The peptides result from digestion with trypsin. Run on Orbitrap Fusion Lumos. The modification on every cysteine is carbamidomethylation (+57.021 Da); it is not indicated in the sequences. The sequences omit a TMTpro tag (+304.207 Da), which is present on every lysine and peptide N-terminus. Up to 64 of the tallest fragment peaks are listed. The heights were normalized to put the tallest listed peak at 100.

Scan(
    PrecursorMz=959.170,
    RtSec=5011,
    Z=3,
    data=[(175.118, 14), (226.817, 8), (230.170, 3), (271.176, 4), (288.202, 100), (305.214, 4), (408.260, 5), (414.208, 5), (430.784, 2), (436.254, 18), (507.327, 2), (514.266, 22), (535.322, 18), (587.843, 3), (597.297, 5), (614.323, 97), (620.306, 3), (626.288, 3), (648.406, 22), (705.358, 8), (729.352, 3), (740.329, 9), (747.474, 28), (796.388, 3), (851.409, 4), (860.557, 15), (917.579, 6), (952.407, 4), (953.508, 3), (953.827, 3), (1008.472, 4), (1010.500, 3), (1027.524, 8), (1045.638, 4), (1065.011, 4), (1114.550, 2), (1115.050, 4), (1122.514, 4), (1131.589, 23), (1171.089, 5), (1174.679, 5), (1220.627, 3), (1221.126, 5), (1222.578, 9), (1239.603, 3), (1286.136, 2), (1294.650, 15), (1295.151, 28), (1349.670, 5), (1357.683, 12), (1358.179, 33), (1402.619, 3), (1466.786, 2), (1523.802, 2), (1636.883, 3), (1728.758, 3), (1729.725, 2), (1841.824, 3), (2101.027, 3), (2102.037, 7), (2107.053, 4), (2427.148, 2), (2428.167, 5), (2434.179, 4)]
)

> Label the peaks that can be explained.
288.202 [y2], 614.323 [y5], 747.474 [b4], 1295.151 [b21++ 13C], 1131.589 [b18++], 648.406 [b3], 514.266 [y9++], 436.254 [b1], 535.322 [b2], 1294.650 [b21++], 860.557 [b5], 175.118 [y1], 1222.578 [y11-NH3], 1027.524 [y9], 705.358 [y13++], 917.579 [b6], 1221.126 [y22++ 13C], 1174.679 [b8], 408.260 [a1], 414.208 [DAAR internal], 597.297 [y5-NH3], 1171.089 [y21++], 1065.011 [y19++], 1045.638 [b7], 1008.472 [y18++], 851.409 [y15++], 1115.050 [y20++ 13C], 305.214 [tag ion], 271.176 [y2-NH3], 729.352 [y6], 1239.603 [y11], 1636.883 [b12], 620.306 [y11++], 1010.500 [y9-NH3], 1220.627 [y22++], 626.288 [PDAARD internal], 507.327 [a2], 1114.550 [y20++], 1466.786 [b10], 1523.802 [b11], 1286.136 [b21-NH3++]

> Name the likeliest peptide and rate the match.
MVLVLGQEYEGLPDAARDPNDLR, very strong, 99%

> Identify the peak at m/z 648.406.
m/z 648.406 corresponds to b3, i.e. the first 3 residues (MVL), charge 1+.

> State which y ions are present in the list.
y1, y2, y5, y6, y9, y11, y13, y15, y18, y19, y20, y21 and y22.

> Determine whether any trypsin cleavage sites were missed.
1 missed: after R17.